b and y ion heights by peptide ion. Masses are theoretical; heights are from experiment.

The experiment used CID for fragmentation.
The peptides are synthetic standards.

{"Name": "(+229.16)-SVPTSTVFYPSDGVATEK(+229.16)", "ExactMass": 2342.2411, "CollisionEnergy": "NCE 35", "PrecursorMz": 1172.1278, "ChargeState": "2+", "mz": [376.276, 416.271, 505.318, 606.366, 614.371, 677.403, 701.403, 776.472, 802.451, 833.493, 901.519, 948.520, 964.496, 1035.552, 1048.588, 1132.605, 1211.651, 1295.668, 1308.704, 1395.736, 1442.736, 1510.763, 1541.805, 1642.853, 1666.853, 1729.885, 1737.890, 1830.932, 1927.985, 1967.980], "rel_int": [50, 160, 60, 60, 40, 100, 50, 20, 130, 780, 280, 50, 30, 60, 390, 1000, 570, 260, 10, 10, 310, 360, 80, 40, 50, 30, 30, 10, 230, 20], "ion": ["y1", "b2", "y2", "y3", "b4", "y4", "b5", "y5", "b6", "y6", "b7", "y7", "y16++", "y8", "b8", "y9", "b9", "y10", "b10", "b11", "y11", "b12", "y12", "y13", "b14", "y14", "b15", "y15", "y16", "b17"]}

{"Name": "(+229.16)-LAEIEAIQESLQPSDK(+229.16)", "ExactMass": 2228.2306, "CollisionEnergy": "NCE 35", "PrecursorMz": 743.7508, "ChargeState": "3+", "mz": [338.197, 376.276, 402.227, 414.291, 491.303, 543.334, 566.806, 578.335, 630.835, 656.418, 675.387, 687.377, 722.896, 785.461, 787.417, 803.446, 856.498, 916.530, 969.582, 1003.562, 1097.640, 1226.683], "rel_int": [30, 110, 30, 10, 30, 10, 20, 60, 40, 40, 1000, 40, 70, 50, 30, 290, 110, 30, 270, 20, 50, 20], "ion": ["y4++", "y1", "y5++", "b2", "y2", "b3", "y8++", "y3", "y9++", "b4", "y4", "y10++", "y11++", "b5", "y12++", "y5", "b6", "y6", "b7", "y7", "b8", "b9"]}

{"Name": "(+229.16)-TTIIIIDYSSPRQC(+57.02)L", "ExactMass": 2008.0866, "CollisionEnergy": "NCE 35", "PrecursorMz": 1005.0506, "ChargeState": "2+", "mz": [331.218, 432.266, 545.350, 563.253, 576.292, 619.795, 658.434, 673.345, 676.337, 732.879, 760.377, 771.518, 789.421, 795.459, 839.945, 847.409, 859.488, 884.602, 939.503, 999.629, 1010.472, 1125.499, 1162.692, 1238.583, 1249.724, 1336.756, 1351.667, 1433.809, 1464.752, 1577.836, 1589.910, 1678.883], "rel_int": [85, 153, 491, 34, 34, 34, 746, 356, 51, 17, 288, 813, 51, 136, 34, 254, 136, 491, 136, 68, 1000, 390, 186, 559, 203, 85, 576, 17, 525, 119, 34, 136], "ion": ["b1", "b2", "b3", "y9++", "y4", "y10++", "b4", "y5", "y11++", "y12++", "y6", "b5", "y13++", "b12++", "y14++", "y7", "b13++", "b6", "b14++", "b7", "y8", "y9", "b8", "y10", "b9", "b10", "y11", "b11", "y12", "y13", "b12", "y14"]}

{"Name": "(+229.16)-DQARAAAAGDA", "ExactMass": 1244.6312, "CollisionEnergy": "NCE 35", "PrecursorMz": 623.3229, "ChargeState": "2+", "mz": [205.082, 262.103, 333.140, 345.197, 351.680, 386.219, 387.199, 404.178, 421.738, 451.228, 457.256, 473.256, 475.215, 492.775, 521.286, 544.293, 546.252, 700.394, 702.353, 771.431, 773.390, 842.468, 901.449, 913.505, 984.542], "rel_int": [40, 20, 80, 1000, 50, 120, 40, 50, 360, 10, 480, 190, 30, 710, 450, 350, 100, 80, 100, 20, 110, 50, 260, 50, 30], "ion": ["y2", "y3", "y4", "b1", "y8++", "b5++", "y9++", "y5", "b6++", "y10++", "b7++", "b2", "y6", "b8++", "b9++", "b3", "y7", "b4", "y8", "b5", "y9", "b6", "y10", "b7", "b8"]}